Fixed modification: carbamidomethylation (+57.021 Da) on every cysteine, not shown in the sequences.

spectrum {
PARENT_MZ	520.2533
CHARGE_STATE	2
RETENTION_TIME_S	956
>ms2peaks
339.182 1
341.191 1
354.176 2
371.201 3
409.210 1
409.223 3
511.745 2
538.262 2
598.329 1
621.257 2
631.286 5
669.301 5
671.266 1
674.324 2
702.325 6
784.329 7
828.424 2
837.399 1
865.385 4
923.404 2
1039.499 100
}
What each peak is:
mz,ion
354.176,b3-NH3+
371.201,b3+
409.223,y3+
511.745,precursor-NH3++
538.262,y4+
631.286,b5+
669.301,y5+
674.324,a6+
702.325,b6+
784.329,y6+
865.385,b7+
923.404,y7-NH3+
1039.499,precursor+
Peptide: VRDMEAYR, very high
Calculated monoisotopic mass: 1038.4917 Da
Error: +0.4 ppm
Intensity explained: 93%
Bonds covered: 6 of 7
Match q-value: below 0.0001
Neutral mass: 1038.492 Da
Stretches of unproven order: V1-R2

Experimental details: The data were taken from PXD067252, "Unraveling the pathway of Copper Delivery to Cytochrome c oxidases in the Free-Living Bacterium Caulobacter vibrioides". Sample: Caulobacter vibrioides NA1000. Sample details: strain: NA1000; material: whole cells. The proteins had been digested by trypsin. Mass spectrometer used: timsTOF Pro.